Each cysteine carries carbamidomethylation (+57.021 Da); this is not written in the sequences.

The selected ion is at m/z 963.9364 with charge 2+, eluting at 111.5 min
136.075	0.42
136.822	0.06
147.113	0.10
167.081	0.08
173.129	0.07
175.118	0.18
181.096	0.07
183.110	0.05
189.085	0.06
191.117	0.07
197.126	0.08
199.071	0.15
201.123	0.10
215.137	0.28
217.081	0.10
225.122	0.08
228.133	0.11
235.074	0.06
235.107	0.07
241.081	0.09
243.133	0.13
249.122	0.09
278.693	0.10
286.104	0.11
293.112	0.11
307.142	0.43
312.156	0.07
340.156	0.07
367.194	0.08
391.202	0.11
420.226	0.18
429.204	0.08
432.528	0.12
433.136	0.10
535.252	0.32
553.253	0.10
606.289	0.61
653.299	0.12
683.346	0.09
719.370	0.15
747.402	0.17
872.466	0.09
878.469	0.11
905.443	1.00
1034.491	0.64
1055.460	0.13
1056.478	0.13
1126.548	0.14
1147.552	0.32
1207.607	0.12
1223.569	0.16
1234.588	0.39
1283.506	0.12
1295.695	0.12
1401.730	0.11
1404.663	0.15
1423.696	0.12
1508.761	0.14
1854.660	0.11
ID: ELSESM[Oxidation]SLEGEIADLCK
Reliability: confident, 99%
Mods: oxidation on M6
Error: -0.8 ppm
Intensity explained: 56%
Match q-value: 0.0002
Taxon: Mytilus edulis
Neutral mass: 1925.858 Da
Order taken from the database: E1-L2, S3-M6, G10-E11
Fragment annotation: 147.113 y1 | 307.142 y2 | 420.226 y3 | 535.252 y4 | 606.289 y5 | 719.370 y6 | 905.443 y8 | 1034.491 y9 | 1147.552 y10 | 1234.588 y11 | 243.133 b2 | 1404.663 y13-CH4SO | 225.122 b2-H2O | 312.156 b3-H2O | 215.137 a2 | 173.129 internal LS-CO | 183.110 internal LS-H2O | 189.085 internal SE-CO | 199.071 internal SE-H2O | 201.123 internal LS | 217.081 internal SE | 235.074 internal SM[Oxidation]

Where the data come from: Taxonomy: Mytilus edulis. Sample details: material: digestive gland mitochondria; extract: phosphoprotein enrichment; treatment: hypoxia-reoxygenation (10 min anoxia, 15 min reoxygenation). The digestion used trypsin. What were the spectra measured on? Q Exactive.